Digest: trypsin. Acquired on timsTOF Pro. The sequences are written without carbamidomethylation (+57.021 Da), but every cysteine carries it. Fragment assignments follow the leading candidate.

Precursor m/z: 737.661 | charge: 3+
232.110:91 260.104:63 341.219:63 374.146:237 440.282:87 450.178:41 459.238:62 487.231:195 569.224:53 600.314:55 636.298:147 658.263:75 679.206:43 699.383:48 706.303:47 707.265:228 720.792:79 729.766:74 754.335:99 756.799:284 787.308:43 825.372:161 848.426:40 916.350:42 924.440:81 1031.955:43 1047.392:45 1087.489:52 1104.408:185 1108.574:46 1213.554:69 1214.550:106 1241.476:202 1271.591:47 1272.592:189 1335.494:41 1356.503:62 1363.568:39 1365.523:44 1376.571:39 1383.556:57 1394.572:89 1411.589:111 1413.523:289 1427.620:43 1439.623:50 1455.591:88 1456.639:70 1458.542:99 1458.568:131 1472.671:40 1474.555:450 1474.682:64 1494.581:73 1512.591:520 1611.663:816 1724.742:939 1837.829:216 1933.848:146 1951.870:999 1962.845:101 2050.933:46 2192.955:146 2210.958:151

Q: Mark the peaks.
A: 450.178 is y3 | 658.263 is y5 | 787.308 is y6 | 916.350 is y7 | 1047.392 is y8 | 1104.408 is y9 | 1241.476 is y10 | 1356.503 is y11 | 1413.523 is y12 | 707.265 is y12^2 | 1512.591 is y13 | 756.799 is y13^2 | 1611.663 is y14 | 1724.742 is y15 | 1837.829 is y16 | 1951.870 is y17 | 2050.933 is y18 | 260.104 is b2 | 374.146 is b3 | 487.231 is b4 | 600.314 is b5 | 699.383 is b6 | 569.224 is y4-H2O | 1494.581 is y13-H2O | 1933.848 is y17-H2O | 232.110 is a2 | 459.238 is a4 | 2210.958 is prec | 341.219 is int. NII | 440.282 is int. VNII

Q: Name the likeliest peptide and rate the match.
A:
* CVNIIVVGDHGMEEAHCDR | secure, 99%
Likely also present: TTPSYVAFTDSER (2+), giving 754.335 is y6 | 825.372 is y7 | 924.440 is y8 | 1271.591 is y11